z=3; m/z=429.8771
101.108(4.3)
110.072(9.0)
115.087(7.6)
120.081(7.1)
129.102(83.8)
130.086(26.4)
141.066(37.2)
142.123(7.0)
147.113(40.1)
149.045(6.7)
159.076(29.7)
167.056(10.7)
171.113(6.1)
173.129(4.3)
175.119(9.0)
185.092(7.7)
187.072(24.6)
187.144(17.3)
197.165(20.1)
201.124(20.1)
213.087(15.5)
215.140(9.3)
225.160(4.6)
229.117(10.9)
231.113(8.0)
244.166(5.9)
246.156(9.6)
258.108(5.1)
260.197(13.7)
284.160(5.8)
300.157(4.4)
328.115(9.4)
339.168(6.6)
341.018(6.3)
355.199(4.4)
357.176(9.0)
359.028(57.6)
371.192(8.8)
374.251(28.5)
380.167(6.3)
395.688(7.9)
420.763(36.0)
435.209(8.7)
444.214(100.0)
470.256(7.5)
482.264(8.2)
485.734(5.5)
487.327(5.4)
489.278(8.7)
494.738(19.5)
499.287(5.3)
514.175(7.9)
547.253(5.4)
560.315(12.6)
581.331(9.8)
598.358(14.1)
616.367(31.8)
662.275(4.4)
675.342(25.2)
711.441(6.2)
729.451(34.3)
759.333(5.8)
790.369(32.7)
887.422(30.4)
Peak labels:
147.113 y1
374.251 y3
489.278 y4
560.315 y5
675.342 y6
790.369 y7
395.688 y7++
887.422 y8
444.214 y8++
494.738 y9++
187.072 b2
300.157 b3
129.102 y1-H2O
130.086 y1-NH3
435.209 y8-H2O++
485.734 y9-H2O++
159.076 a2
258.108 internal ADA
328.115 internal PDD
514.175 internal PDDAD
101.108 imm(K)
Best match: ADLTPDDADARK
Assignment confidence: almost certain
Mods: none; Monoisotopic mass: 1286.6103 Da; Mass error: -0.6 ppm; Intensity explained: 49%; Cleavages seen: 9 of 11; Protein: 2,3,4,5-tetrahydropyridine-2-carboxylate N-succinyltransferase (dapD, Q0RCS7); Location: 24-35; Species: Frankia alni; Precursor neutral mass: 1286.609 Da; Residues the ladder does not order: A1-D2, A10-R11
Probably co-isolated: KIEQVLK/2 at m/z 429.28, with y2 260.197, y4 487.327, b4 499.287, b5 598.358, y5 616.367, b6 711.441, y6 729.451

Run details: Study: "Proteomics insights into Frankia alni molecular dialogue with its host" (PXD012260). Organism(s): Frankia alni ACN14a. Recorded for this sample: strain: ACN14a. Digestion was done with trypsin. MS/MS acquired on Q Exactive.